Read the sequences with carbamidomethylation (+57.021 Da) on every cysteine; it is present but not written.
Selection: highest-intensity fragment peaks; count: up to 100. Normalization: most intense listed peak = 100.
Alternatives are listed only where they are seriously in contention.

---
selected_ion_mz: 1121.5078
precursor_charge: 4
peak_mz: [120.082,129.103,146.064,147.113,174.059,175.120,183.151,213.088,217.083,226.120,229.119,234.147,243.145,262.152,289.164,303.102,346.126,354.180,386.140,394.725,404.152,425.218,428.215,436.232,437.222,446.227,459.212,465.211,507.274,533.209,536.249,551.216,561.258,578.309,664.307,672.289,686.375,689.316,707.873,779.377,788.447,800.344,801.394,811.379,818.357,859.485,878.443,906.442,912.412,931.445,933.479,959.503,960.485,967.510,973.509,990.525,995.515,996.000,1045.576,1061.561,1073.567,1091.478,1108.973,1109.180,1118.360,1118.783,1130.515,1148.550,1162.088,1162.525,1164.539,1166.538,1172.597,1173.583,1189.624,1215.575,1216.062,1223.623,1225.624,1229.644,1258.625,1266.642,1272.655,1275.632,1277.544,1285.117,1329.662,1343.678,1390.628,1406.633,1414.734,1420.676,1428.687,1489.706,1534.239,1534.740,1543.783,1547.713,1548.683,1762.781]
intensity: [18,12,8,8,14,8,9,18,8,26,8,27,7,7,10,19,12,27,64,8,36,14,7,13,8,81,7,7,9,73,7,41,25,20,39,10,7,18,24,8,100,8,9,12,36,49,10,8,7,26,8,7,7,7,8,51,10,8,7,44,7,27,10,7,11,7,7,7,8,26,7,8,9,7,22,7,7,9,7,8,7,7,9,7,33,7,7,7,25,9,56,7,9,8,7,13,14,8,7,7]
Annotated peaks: 147.113 (y1 +K) | 234.147 (y2 +S) | 446.227 (y4 +PD) | 561.258 (y5 +D) | 689.316 (y6 +Q) | 818.357 (y7 +E) | 931.445 (y8 +L) | 1091.478 (y9 +C) | 1162.525 (y10 +A) | 1277.544 (y11 +D) | 1390.628 (y12 +L) | 1489.706 (y13 +V) | 1762.781 (y16 +SDA) | 174.059 (b1 +[Acetyl]-M) | 303.102 (b2 +E) | 404.152 (b3 +T) | 551.216 (b4 +F) | 664.307 (b5 +L) | 811.379 (b6 +F) | 912.412 (b7 +T) | 129.103 (y1-H2O) | 428.215 (y4-H2O) | 672.289 (y6-NH3) | 800.344 (y7-H2O) | 386.140 (b3-H2O) | 533.209 (b4-H2O) | 146.064 (a1) | 213.088 (PD internal) | 217.083 (SE internal) | 229.119 (LD internal) | 120.082 (Imm-F)
Possible sequences:
  [Acetyl]-METFLFTSESVNEGHPDKLCDQISDAVLDACLEQDPDSK: secure
Modifications: acetylation on the N-terminus; Formula: C189H292N48O72S3; Mass error: +4.4 ppm; Intensity explained: 45%; Bonds covered: 20 of 38; Order not shown by the fragments: S8-I23, S24-A26, P36-D37

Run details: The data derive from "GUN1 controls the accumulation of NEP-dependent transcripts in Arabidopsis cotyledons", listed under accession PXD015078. Species: Arabidopsis thaliana. Sample conditions: strain: Col-0; genotype: wild type; material: seedlings (cotyledons); treatment: lincomycin; time: 6 days after sowing; extract: soluble protein fraction. Peptides were produced with trypsin as the protease. Run on Q Exactive.